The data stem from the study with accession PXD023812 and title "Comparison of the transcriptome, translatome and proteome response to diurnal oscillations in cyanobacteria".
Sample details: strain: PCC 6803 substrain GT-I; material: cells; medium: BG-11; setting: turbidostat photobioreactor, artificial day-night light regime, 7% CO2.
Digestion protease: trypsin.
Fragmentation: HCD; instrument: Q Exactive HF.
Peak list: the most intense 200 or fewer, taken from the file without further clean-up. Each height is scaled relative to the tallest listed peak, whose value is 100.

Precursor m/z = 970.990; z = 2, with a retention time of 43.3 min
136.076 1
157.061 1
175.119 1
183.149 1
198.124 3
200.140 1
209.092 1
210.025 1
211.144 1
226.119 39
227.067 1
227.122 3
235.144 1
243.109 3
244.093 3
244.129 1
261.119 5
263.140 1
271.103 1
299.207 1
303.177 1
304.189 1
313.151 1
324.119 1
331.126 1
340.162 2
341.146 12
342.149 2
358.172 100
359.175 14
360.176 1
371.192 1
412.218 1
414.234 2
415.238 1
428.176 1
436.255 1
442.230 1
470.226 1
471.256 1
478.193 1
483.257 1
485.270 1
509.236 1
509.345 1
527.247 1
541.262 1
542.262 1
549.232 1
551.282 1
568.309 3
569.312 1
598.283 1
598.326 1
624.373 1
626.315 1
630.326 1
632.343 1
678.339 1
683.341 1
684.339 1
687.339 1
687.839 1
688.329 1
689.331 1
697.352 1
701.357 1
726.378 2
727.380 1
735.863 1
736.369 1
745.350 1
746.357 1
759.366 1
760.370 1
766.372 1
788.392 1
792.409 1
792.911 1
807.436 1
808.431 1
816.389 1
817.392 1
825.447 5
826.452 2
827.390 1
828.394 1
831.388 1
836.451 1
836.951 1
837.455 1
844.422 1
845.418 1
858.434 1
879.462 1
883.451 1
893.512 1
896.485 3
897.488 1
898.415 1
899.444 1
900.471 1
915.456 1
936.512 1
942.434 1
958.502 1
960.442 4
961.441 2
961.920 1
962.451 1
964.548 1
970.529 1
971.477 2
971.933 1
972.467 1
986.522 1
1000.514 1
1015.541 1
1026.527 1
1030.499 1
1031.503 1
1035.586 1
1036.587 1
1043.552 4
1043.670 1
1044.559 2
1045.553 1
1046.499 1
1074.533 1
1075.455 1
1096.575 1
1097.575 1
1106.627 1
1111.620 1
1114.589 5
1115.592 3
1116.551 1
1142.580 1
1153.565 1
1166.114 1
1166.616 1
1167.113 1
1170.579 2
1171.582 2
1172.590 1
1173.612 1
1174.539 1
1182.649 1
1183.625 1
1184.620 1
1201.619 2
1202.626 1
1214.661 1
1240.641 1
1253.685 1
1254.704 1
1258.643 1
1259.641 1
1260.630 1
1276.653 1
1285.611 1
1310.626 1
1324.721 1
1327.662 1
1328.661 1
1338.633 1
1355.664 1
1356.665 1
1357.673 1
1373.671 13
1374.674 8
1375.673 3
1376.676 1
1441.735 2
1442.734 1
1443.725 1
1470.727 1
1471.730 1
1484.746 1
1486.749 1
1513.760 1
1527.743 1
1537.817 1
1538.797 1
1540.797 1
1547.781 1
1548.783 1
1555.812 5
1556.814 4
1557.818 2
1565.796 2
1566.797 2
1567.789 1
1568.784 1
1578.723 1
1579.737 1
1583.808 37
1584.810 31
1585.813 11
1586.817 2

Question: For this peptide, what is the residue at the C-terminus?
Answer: That is asparagine (N).

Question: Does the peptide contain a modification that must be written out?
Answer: No, nothing to report.

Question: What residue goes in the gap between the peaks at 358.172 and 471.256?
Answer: Peak-to-peak difference 113.084; matches leucine or isoleucine (L/I), residue mass 113.084.

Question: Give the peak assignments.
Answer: 183.149 is internal PI-CO; 198.124 is internal PQ-CO; 200.140 is b2; 211.144 is internal PI; 226.119 is internal PQ; 227.122 is internal PQ 13C; 243.109 is y2-H2O; 244.093 is y2-NH3; 261.119 is y2; 299.207 is b3; 313.151 is internal PSQ; 331.126 is internal ASGD; 340.162 is y3-H2O; 341.146 is y3-NH3; 342.149 is y3-NH3 13C; 358.172 is y3; 359.175 is y3 13C; 360.176 is y3 13C2; 412.218 is internal PSQV; 414.234 is b4; 415.238 is b4 13C; 428.176 is internal DPSQ; 436.255 is internal PIPQ; 471.256 is y4; 483.257 is internal PSQVA; 551.282 is y5-NH3; 568.309 is y5; 569.312 is y5 13C; 630.326 is internal PSQVAF; 678.339 is b14-H2O(2+); 683.341 is y6; 684.339 is y6 13C; 687.339 is b14(2+); 687.839 is b14(2+) 13C; 726.378 is b7; 727.380 is b7 13C; 735.863 is b15(2+); 736.369 is b15(2+) 13C; 792.409 is b16(2+); 792.911 is b16(2+) 13C; 807.436 is b8-H2O; 825.447 is b8; 826.452 is b8 13C; 827.390 is y8; 828.394 is y8 13C; 879.462 is b9-NH3; 896.485 is b9; 897.488 is b9 13C; 1026.527 is b10-NH3; 1043.552 is b10; 1044.559 is b10 13C; 1045.553 is b10 13C2; 1096.575 is b11-H2O; 1097.575 is b11-H2O 13C; 1114.589 is b11; 1115.592 is b11 13C; 1201.619 is b12; 1202.626 is b12 13C; 1240.641 is b13-H2O; 1258.643 is b13; 1259.641 is b13 13C; 1355.664 is b14-H2O; 1356.665 is b14-H2O 13C; 1357.673 is b14-H2O 13C2; 1373.671 is b14; 1374.674 is b14 13C; 1375.673 is b14 13C2; 1376.676 is b14 13C3; 1442.734 is a15; 1443.725 is a15 13C; 1470.727 is b15; 1471.730 is b15 13C; 1527.743 is y15; 1555.812 is a16; 1556.814 is a16 13C; 1557.818 is a16 13C2; 1565.796 is b16-H2O; 1566.797 is b16-H2O 13C; 1567.789 is b16-H2O 13C2; 1568.784 is b16-H2O 13C3; 1583.808 is b16; 1584.810 is b16 13C; 1585.813 is b16 13C2; 1586.817 is b16 13C3

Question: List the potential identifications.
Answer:
1) AKVDPSQVAFASGDPIPQN 0.99